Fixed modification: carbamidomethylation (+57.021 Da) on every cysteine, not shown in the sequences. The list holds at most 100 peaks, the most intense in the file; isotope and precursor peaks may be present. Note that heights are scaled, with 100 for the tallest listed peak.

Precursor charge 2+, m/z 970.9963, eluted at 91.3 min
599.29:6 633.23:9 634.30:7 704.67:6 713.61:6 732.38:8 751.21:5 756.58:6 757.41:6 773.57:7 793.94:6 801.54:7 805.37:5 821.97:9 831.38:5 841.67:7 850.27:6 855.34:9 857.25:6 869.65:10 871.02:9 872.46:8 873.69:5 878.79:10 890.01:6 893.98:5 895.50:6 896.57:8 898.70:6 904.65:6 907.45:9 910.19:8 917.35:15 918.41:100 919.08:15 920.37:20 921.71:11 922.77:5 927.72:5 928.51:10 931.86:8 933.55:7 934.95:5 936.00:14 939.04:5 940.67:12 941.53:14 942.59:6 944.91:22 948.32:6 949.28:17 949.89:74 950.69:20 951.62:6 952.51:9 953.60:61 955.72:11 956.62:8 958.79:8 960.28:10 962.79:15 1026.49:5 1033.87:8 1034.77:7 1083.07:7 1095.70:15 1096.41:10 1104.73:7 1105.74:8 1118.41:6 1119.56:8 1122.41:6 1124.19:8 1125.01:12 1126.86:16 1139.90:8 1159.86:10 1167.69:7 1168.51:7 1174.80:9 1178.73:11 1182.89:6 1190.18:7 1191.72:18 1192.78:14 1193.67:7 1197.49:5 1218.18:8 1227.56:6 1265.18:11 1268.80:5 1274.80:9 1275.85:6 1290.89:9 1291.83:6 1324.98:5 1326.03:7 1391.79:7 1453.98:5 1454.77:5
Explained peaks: none made
Sequence: unidentified

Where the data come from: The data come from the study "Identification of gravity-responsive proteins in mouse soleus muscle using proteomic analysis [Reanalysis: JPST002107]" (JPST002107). The specimen is from Mus musculus. Peptides were generated by digestion with trypsin. Instrument for these spectra: LTQ Orbitrap Elite. MS2 resolution: low (0.5 m/z tolerance).